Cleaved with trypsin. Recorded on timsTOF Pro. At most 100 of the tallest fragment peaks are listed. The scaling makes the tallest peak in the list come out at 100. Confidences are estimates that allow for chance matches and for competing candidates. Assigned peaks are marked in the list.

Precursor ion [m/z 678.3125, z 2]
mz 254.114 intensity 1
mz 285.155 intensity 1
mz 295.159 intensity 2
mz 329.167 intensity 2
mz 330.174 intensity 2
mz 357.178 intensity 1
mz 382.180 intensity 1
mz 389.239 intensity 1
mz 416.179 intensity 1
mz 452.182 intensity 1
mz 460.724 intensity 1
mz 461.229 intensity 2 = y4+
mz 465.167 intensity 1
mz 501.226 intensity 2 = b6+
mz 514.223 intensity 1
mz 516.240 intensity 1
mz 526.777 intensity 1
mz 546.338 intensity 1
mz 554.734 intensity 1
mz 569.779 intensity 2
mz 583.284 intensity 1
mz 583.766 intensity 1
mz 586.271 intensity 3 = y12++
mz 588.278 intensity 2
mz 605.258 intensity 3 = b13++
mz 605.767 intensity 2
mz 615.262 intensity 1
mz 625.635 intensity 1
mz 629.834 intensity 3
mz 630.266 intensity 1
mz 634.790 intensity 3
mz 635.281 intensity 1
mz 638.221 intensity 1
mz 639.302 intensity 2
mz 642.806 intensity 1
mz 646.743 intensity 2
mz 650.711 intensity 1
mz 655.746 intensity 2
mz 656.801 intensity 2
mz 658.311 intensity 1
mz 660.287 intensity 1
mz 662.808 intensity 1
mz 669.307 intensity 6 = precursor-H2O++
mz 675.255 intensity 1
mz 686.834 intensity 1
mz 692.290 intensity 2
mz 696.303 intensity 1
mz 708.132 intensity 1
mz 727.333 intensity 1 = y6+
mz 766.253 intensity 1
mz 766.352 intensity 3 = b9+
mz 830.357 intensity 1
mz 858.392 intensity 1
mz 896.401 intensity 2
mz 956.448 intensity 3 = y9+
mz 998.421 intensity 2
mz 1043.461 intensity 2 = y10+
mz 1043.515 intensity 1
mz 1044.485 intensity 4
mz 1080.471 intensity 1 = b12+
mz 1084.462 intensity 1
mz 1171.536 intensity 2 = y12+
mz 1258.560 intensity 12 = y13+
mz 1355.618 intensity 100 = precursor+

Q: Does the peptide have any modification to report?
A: No, none.

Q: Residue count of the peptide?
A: Number of residues: 14.

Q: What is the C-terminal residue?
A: Lysine, symbol K.

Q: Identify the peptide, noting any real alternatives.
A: PSGASTGAHEANEK (99%)

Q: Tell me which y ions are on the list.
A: y4, y6, y9, y10, y12 and y13.

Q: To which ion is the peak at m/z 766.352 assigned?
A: The ion observed at m/z 766.352 is b9+. It represents the first 9 residues (PSGASTGAH), charge 1+.

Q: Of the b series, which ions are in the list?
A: b6, b9, b12 and b13.

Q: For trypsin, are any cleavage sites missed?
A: Missed sites: 0.